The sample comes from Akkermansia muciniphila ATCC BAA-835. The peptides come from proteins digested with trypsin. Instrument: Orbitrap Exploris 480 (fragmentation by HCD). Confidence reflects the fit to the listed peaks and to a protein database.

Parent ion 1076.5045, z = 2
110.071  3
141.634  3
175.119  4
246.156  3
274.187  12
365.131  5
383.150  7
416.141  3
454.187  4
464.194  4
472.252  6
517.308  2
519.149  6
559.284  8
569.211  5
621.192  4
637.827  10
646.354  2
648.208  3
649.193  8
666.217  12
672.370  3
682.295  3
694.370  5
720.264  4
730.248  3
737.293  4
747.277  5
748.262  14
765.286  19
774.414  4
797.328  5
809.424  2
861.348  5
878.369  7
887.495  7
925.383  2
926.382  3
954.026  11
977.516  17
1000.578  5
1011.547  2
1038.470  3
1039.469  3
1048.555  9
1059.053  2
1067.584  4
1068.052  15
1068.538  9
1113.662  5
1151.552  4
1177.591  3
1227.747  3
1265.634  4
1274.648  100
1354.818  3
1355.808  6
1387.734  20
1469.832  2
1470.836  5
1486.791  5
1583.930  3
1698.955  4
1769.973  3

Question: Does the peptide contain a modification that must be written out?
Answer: The answer is no.

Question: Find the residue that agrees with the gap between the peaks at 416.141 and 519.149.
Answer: That is a gap of 103.008, so it matches cysteine (C) (residue mass 103.009).

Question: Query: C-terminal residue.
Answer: R, arginine.

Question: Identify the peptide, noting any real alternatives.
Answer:
* DGENCFVIPEAPAHLSPEAR (0.99)

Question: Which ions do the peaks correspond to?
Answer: y1 (175.119) | y2 (246.156) | y4 (472.252) | y5 (559.284) | y6 (672.370) | y7 (809.424) | y9 (977.516) | y10 (1048.555) | y11 (1177.591) | y12 (1274.648) | y12 2+ (637.827) | y13 (1387.734) | y13 2+ (694.370) | y14 (1486.791) | b4 (416.141) | b5 (519.149) | b6 (666.217) | b7 (765.286) | b8 (878.369) | b6-H2O (648.208) | b6-NH3 (649.193) | b7-H2O (747.277) | b7-NH3 (748.262) | b8-NH3 (861.348) | a7 (737.293) | int(NCF) (365.131) | int(NCFV) (464.194) | immonium H (110.071)